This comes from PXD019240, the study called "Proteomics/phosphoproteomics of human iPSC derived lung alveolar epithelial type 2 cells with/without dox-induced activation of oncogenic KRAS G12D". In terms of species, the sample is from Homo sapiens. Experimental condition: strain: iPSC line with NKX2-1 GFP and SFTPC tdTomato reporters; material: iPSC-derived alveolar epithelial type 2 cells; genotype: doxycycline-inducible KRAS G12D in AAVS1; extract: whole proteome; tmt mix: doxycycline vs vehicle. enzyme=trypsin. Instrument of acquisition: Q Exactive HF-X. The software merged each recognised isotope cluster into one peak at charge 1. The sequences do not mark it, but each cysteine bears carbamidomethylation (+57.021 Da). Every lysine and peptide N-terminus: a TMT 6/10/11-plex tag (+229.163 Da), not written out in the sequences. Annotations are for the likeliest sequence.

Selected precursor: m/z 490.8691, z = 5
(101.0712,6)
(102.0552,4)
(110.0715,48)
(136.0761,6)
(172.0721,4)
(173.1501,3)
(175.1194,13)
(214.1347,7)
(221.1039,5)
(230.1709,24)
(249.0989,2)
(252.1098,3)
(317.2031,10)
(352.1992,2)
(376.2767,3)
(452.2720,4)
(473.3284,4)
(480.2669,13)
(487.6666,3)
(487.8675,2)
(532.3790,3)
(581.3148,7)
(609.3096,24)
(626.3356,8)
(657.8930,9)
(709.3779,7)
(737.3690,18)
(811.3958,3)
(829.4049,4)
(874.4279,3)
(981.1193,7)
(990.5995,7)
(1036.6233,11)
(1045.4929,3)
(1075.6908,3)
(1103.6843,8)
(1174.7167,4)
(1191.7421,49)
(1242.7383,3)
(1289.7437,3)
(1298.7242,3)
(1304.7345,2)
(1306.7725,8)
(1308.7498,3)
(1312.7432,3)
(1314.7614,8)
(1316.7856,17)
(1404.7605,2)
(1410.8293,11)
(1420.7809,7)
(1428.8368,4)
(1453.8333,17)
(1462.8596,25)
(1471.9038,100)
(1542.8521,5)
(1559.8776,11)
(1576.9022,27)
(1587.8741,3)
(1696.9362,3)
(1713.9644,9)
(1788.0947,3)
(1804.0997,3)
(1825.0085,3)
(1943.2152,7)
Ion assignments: y(1) 175.1194, y(2) 532.3790, y(6) 1191.7421, y(7) 1306.7725, y(9) 1462.8596, y(10) 1576.9022, y(11) 1713.9644, b(1) 317.2031, b(2) 480.2669, b(3) 609.3096, b(4) 737.3690, b(5) 874.4279, b(7) 1045.4929, y(6)-NH3 1174.7167, y(7)-NH3 1289.7437, y(10)-NH3 1559.8776, y(11)-NH3 1696.9362, y(12)-NH3 1825.0085, a(2) 452.2720, a(3) 581.3148, a(4) 709.3779, internal-NG 172.0721, internal-HN 252.1098, Imm-Q 101.0712, Imm-E 102.0552, Imm-H 110.0715, Imm-Y 136.0761, tag ion 230.1709
Sequences that fit:
* SYEQHNGVDGNMKKR | 0.99
Mods: only the fixed ones | Molecular formula: C96[13C]12H175N28[15N]3O31S | Precursor error: -0.5 ppm | Matched intensity: 54% | Bonds covered: 11 of 14 | From protein: Metastasis-associated protein MTA1 (MTA1, Q13330) | Protein positions: 584-598